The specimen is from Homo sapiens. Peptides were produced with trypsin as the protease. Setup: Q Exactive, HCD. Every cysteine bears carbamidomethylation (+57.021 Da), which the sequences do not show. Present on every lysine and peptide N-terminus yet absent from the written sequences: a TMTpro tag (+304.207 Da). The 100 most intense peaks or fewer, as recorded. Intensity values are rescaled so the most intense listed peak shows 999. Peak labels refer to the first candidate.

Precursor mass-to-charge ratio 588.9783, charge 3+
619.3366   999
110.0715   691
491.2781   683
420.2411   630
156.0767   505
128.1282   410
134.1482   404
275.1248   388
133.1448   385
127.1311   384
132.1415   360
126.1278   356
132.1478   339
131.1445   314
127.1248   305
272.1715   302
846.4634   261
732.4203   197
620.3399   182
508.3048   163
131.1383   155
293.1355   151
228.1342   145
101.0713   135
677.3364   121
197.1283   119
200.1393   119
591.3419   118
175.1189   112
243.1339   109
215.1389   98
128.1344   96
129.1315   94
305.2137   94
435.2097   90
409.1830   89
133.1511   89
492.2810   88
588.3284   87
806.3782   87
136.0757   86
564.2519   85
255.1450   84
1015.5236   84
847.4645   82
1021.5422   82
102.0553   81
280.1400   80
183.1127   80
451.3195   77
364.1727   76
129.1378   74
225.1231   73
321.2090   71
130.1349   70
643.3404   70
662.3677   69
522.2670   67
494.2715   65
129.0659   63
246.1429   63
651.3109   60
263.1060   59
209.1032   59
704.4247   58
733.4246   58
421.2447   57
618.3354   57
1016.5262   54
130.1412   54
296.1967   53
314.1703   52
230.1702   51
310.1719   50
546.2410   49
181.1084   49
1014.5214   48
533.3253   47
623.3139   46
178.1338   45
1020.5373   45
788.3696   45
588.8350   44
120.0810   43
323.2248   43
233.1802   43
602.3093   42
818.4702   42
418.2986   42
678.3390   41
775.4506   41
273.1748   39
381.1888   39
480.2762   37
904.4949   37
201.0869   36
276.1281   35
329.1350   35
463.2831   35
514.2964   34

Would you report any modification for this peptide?
Yes. What should be reported: deamidation on N1.

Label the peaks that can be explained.
156.0767 y1+ +H, 293.1355 y2+ +H, 364.1727 y3+ +A, 435.2097 y4+ +A, 564.2519 y5+ +E, 677.3364 y6+ +L, 806.3782 y7+ +E, 420.2411 b1+ +N[+0.9840], 491.2781 b2+ +A, 619.3366 b3+ +Q, 732.4203 b4+ +L, 846.4634 b5+ +N, 275.1248 y2-H2O+, 546.2410 y5-H2O+, 788.3696 y7-H2O+, 602.3093 b3-NH3+, 463.2831 a2+, 591.3419 a3+, 704.4247 a4+, 818.4702 a5+, 181.1084 int(AH-CO), 200.1393 int(LN-CO), 201.0869 int(EA), 209.1032 int(AH), 215.1389 int(IE-CO), 225.1231 int(IE-H2O), 228.1342 int(LN), 243.1339 int(IE), 280.1400 int(AAH), 314.1703 int(LEA), 409.1830 int(EAAH), 101.0713 immonium Q, 102.0553 immonium E, 110.0715 immonium H, 305.2137 whole tag, 126.1278 tag reporter, 127.1248 tag reporter, 127.1311 tag reporter, 128.1282 tag reporter, 128.1344 tag reporter, 129.1315 tag reporter, 129.1378 tag reporter, 130.1349 tag reporter, 130.1412 tag reporter, 131.1383 tag reporter, 131.1445 tag reporter, 132.1415 tag reporter, 132.1478 tag reporter, 133.1448 tag reporter, 133.1511 tag reporter, 134.1482 tag reporter, 276.1281 y2-H2O+ 13C, 421.2447 b1+ 13C, 492.2810 b2+ 13C, 620.3399 b3+ 13C, 678.3390 y6+ 13C, 733.4246 b4+ 13C, 847.4645 b5+ 13C

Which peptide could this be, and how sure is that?
N[+0.9840]AQLNIELEAAHH (0.99)

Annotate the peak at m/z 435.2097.
The peak at m/z 435.2097 belongs to y4+, i.e. the last 4 residues (AAHH), charge 1+.

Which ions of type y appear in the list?
y1, y2, y3, y4, y5, y6 and y7.

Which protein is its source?
Nicotinamide phosphoribosyltransferase (NAMPT, P43490), residues 479 to 491.

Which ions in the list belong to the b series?
b1, b2, b3, b4 and b5.